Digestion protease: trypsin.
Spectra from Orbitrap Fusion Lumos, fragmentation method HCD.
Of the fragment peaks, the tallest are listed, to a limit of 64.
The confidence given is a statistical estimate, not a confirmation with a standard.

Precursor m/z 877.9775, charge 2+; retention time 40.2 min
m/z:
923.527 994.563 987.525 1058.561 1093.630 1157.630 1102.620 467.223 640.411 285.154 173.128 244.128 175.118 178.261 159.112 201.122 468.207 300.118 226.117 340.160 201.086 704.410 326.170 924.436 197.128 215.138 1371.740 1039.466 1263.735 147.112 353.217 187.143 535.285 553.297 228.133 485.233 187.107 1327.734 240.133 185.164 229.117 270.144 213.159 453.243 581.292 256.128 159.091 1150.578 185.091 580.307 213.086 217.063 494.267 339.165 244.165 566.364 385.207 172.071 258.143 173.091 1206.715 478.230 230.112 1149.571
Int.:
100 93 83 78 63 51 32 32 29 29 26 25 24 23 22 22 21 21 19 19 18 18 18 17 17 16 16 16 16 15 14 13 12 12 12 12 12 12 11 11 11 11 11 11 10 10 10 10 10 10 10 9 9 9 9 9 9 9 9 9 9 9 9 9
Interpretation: EALNGLVAPADM(ox)GLIVR (0.99)
Chemical formula: C76H131N21O24S
Calculated mass: 1753.9397 Da
Error: +0.5 ppm
Cleavages seen: 8 of 16
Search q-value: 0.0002
Observed mass: 1753.940 Da
Labelled peaks:
173.091 → a2
175.118 → y1
201.086 → b2
240.133 → internal APA
285.154 → internal LNG
467.223 → b5-H2O
468.207 → b5-NH3
485.233 → b5
494.267 → y9++
580.307 → b6-H2O
581.292 → b6-NH3
640.411 → y6-CH4SO
704.410 → y6
923.527 → y9-CH4SO
987.525 → y9
994.563 → y10-CH4SO
1058.561 → y10
1093.630 → y11-CH4SO
1157.630 → y11
1206.715 → y12-CH4SO
1263.735 → y13-CH4SO
1327.734 → y13